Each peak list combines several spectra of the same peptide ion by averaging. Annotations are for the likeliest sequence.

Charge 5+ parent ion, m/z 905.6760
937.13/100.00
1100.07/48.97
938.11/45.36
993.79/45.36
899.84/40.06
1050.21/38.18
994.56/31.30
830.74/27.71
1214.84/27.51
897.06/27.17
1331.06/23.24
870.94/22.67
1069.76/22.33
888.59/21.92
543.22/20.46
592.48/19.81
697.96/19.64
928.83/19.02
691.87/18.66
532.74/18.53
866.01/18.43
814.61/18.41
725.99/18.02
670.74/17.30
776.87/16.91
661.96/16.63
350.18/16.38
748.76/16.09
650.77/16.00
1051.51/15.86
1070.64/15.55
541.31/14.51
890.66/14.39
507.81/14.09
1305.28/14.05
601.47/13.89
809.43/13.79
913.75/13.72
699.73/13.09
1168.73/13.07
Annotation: {"814.61": "y7", "888.59": "y16 2+", "937.13": "y17 2+ +P", "993.79": "y18 2+ +L", "1050.21": "y19 2+ +L", "1214.84": "y22 2+ +TEV", "541.31": "b6", "1069.76": "b11", "1100.07": "b23 2+", "1070.64": "b11 isotope"}
Leading candidate: AVVASLKPVGFIASAIADGVTETEVLLPDGASEHDYSLRPSDVK
Confidence: 90%
Modified residues: none
Chemical formula: C201H323N51O67
Calculated monoisotopic mass: 4523.3435 Da
Share of listed intensity explained: 37%
Bond coverage: 9 of 43
Source protein: High-affinity zinc uptake system protein ZnuA (znuA, P39172)
Protein positions: 27-70
Taxon: Escherichia coli

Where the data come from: The analysed material came from Escherichia coli. Frag. method: HCD. MS2 resolution: low (0.5 m/z tolerance).